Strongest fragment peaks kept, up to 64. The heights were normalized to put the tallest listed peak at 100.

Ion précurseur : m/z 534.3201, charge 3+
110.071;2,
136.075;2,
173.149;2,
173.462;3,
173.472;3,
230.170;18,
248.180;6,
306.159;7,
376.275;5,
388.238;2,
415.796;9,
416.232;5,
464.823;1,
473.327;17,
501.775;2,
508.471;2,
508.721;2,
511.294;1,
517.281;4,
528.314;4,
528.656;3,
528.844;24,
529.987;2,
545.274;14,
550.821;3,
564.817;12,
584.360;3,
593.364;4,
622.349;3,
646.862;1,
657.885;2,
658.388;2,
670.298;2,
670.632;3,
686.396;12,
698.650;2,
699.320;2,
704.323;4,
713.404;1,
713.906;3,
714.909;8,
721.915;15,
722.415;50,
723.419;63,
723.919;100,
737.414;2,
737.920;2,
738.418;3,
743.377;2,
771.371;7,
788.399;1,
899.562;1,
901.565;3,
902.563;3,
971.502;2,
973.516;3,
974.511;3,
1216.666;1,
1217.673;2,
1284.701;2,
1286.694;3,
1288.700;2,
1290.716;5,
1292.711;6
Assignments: y1+ +K(tmt) = 376.275, y2+ +P = 473.327, y3++ +K(tmt) = 415.796, y5++ +PE = 528.844, y6++ +E = 593.364, y7++ +E = 657.885, b2+ +(tmt)-GE = 416.232, b3+ +E = 545.274, b5+ +PE = 771.371, b6++ +K(tmt) = 564.817, y6-H2O++ = 584.360, a2+ = 388.238, a3+ = 517.281, a5+ = 743.377, parent-H2O+++ = 528.314, int. EPEK(tmt) = 713.404, intact tag = 230.170, y7++ isotope = 658.388
Likeliest peptide: (tmt)-GEEPEK(tmt)PK(tmt) [confident, 99%]
PTMs: a TMT 6/10/11-plex tag on the N-terminus, a TMT 6/10/11-plex tag on K6 and a TMT 6/10/11-plex tag on K8
Formula: C63[13C]12H124N13[15N]3O21
Calculated mass: 1599.9441 Da
Precursor mass error: -3.5 ppm
Backbone bonds with an ion: 6 of 7
Neutral mass: 1599.938 Da

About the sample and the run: Source species: Thermochaetoides thermophila. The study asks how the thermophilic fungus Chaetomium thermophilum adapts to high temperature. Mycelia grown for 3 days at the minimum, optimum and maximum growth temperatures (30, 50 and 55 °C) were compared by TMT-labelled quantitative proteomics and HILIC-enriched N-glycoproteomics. Recorded for this sample: strain: CGMCC 3.17990; material: mycelium; medium: CCM medium; time: 3 days growth; temperature: 30, 50 and 55 °C mixed in one TMT set; fraction: 7. enzyme=trypsin. Note that the data were acquired on Q Exactive Plus with HCD fragmentation.